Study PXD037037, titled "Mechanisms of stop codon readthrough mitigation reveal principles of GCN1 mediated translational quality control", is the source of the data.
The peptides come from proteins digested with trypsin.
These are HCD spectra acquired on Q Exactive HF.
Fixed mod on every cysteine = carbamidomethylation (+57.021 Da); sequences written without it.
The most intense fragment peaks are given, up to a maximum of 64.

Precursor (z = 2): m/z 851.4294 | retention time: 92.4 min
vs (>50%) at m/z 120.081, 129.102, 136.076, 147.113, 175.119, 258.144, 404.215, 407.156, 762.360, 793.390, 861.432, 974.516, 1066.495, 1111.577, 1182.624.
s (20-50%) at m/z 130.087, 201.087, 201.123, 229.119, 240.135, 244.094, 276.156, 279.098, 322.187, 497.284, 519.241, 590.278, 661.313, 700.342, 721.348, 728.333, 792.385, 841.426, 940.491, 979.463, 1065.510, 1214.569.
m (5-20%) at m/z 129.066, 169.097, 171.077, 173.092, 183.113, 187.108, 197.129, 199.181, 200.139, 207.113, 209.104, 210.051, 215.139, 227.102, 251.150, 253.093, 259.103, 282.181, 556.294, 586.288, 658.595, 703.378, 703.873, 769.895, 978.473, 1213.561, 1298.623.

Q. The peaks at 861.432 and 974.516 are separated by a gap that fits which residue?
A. gap=113.084; residue=leucine or isoleucine (L/I); residue mass=113.084

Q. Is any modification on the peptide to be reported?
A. No, none to report.

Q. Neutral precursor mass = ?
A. By the relation M = (m/z − 1.00728) × 2, M is 1700.844 Da.

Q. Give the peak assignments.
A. y1 = 147.113 | y2 = 276.156 | y4 = 404.215 | y5 = 519.241 | y6 = 590.278 | y7 = 661.313 | y8 = 762.360 | y9 = 861.432 | y10 = 974.516 | y11 = 1111.577 | y11 2+ = 556.294 | y12 = 1182.624 | y15 2+ = 769.895 | b2 = 279.098 | b3 = 407.156 | b6 = 728.333 | b7 = 841.426 | b8 = 940.491 | y1-H2O = 129.102 | y1-NH3 = 130.087 | y2-H2O = 258.144 | y14-H2O 2+ = 703.378 | y14-NH3 2+ = 703.873 | a6 = 700.342 | int GA = 129.066 | int TA = 173.092 | int VT-H2O = 183.113 | int AE = 201.087 | int VT = 201.123 | int AH = 209.104 | int DQ = 244.094 | int HL = 251.150 | int IAH = 322.187 | Imm-Y = 136.076

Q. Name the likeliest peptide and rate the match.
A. {"YDQIAHLVTAADGAEK": "firm"}